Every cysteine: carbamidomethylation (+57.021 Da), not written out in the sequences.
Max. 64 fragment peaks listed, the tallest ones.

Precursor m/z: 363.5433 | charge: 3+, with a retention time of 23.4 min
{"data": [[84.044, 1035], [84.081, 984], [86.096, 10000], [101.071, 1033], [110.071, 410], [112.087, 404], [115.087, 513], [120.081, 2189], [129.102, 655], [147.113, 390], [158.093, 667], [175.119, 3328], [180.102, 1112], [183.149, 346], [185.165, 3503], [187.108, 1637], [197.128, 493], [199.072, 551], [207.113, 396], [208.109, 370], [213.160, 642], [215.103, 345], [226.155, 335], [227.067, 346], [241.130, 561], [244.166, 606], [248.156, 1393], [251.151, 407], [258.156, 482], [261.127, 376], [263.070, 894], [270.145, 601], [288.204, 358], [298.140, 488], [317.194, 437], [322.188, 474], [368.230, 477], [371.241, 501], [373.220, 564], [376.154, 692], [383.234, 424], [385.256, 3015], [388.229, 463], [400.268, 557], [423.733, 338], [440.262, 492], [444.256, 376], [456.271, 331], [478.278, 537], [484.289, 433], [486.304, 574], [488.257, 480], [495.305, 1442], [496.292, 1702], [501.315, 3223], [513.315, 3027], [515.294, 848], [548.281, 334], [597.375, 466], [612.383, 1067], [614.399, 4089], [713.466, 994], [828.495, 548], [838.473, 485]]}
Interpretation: LM(+15.99)DVLTRPK, probability 99%
Mods: oxidation on M2 | Chemical formula: C47H85N13O14S | Monoisotopic mass: 1087.6060 Da | Precursor mass error: +1.9 ppm | Explained intensity: 38% | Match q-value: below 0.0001 | Source protein: Rhoptry neck protein RON8 (RON8, S8F1T4) | Protein positions: 877-885 | Measured neutral mass: 1087.608 Da
Fragment matches: 86.096 imm. L/I | 614.399 y5 | 501.315 y4 | 713.466 y6 | 84.081 imm. K-NH3 | 376.154 b3 | 129.102 y1-H2O | 244.166 y2 | 400.268 y3 | 828.495 y7 | 371.241 int. LTR | 197.128 b2-CH4SO | 597.375 y5-NH3 | 484.289 y4-NH3 | 112.087 imm. R-NH3 | 147.113 y1 | 261.127 b2 | 226.155 y2-H2O

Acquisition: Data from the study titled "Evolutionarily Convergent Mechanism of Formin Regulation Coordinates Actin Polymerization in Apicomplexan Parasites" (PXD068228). Taxonomy: Toxoplasma gondii ME49. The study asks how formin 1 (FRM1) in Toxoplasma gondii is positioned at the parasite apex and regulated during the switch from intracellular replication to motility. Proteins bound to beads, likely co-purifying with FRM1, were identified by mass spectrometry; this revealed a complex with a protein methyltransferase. Experimental condition: strain: ME49; extract: in-gel tryptic digest. Enzymatic digestion was performed using trypsin. Spectrometer: Orbitrap Eclipse.